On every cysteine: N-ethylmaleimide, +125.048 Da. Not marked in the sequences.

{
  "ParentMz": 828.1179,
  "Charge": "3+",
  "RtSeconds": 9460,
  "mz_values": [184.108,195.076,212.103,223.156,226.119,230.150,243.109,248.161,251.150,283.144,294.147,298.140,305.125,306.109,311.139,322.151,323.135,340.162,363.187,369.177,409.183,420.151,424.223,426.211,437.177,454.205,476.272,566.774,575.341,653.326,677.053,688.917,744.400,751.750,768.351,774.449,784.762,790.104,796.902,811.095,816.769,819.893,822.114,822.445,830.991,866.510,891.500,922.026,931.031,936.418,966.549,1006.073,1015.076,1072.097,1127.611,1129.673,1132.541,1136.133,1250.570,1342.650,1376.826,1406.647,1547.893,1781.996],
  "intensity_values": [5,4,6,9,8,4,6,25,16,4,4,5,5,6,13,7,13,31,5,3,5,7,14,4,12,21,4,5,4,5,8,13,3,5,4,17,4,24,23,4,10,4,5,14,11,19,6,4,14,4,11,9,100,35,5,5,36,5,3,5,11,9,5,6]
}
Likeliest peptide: NPQNPAEALGNPPQRPLIVLDTK 0.99
Calculated mass: 2481.3340 Da | Mass error: -0.8 ppm | Explained intensity: 67% | Backbone bonds with an ion: 14 of 22 | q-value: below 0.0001 | Observed mass: 2481.332 Da
Fragment matches: 184.108 -> a2, 195.076 -> b2-NH3, 212.103 -> b2, 226.119 -> int(PQ), 230.150 -> y2-H2O, 243.109 -> int(QN), 248.161 -> y2, 298.140 -> int(PAE), 322.151 -> b3-H2O, 323.135 -> b3-NH3, 340.162 -> b3, 363.187 -> y3, 369.177 -> int(PAEA), 426.211 -> a4, 437.177 -> b4-NH3, 454.205 -> b4, 476.272 -> y4, 575.341 -> y5, 688.917 -> y12^2, 774.449 -> y14^2, 790.104 -> y22^3, 822.114 -> parent-H2O^3, 822.445 -> parent-NH3^3, 830.991 -> y15^2, 866.510 -> y16^2, 922.026 -> y17-H2O^2, 931.031 -> y17^2, 966.549 -> y18^2, 1006.073 -> y19-H2O^2, 1015.076 -> y19^2, 1072.097 -> y20^2, 1127.611 -> y21-NH3^2, 1136.133 -> y21^2, 1376.826 -> y12, 1547.893 -> y14
Probably mixed in: HLDSSLDYFTALM[+15.9949]K/2 at m/z 828.90, with 251.150 -> b2, 294.147 -> y2, 653.326 -> b6, 768.351 -> b7, 1250.570 -> b11, 1406.647 -> y12

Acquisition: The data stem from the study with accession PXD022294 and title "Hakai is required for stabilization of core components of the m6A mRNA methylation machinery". The sample was obtained from Drosophila melanogaster. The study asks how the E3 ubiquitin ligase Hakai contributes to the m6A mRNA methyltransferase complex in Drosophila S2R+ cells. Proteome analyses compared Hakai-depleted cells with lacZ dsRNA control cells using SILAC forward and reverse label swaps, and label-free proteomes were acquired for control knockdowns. Sample conditions: strain: S2R+; material: cells; genotype: control knockdown (lacZ dsRNA). Peptides were produced with trypsin as the protease. Fragmentation by HCD; spectra measured on Q Exactive Plus.